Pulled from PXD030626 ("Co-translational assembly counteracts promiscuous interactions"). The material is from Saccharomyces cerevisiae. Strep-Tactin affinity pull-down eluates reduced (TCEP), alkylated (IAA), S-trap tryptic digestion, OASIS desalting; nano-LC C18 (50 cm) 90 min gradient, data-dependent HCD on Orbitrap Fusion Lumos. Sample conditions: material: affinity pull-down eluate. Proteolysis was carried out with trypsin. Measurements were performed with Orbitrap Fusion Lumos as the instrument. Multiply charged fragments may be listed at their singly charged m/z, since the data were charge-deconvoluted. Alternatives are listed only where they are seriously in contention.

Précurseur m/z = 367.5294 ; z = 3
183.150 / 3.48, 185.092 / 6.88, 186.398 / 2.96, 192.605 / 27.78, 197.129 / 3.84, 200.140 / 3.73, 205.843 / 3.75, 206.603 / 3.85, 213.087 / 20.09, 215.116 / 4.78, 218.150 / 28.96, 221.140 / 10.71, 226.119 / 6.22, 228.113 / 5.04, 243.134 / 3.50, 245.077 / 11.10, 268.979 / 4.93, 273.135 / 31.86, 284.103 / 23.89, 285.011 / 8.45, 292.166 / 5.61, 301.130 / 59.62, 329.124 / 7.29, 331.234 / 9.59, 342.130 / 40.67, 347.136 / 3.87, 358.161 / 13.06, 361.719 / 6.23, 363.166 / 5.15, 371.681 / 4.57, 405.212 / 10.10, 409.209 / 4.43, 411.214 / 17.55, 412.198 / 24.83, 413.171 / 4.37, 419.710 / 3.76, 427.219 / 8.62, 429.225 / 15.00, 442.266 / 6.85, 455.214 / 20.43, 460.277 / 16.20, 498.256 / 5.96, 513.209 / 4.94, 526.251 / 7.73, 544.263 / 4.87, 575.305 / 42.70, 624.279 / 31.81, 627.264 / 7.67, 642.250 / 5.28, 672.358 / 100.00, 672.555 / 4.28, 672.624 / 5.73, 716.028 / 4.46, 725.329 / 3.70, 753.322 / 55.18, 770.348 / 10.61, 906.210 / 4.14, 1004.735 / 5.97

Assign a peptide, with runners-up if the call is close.
KYHPDELAK (0.99)

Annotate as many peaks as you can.
- int. PD-CO, 185.092
- y2-H2O, 200.140
- b3-NH3++, 206.603
- int. PD, 213.087
- b3++, 215.116
- y2, 218.150
- int. EL, 243.134
- int. DE, 245.077
- int. YH-CO, 273.135
- b2, 292.166
- int. YH, 301.130
- y3, 331.234
- int. PDE, 342.130
- int. DEL, 358.161
- y7++, 405.212
- b3-H2O, 411.214
- b3-NH3, 412.198
- b3, 429.225
- y4-H2O, 442.266
- int. PDEL, 455.214
- y4, 460.277
- int. YHPD, 513.209
- int. PDELA, 526.251
- y5, 575.305
- b5-NH3, 624.279
- y6, 672.358
- b6-NH3, 753.322
- b6, 770.348

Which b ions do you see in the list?
b2, b3 and b6.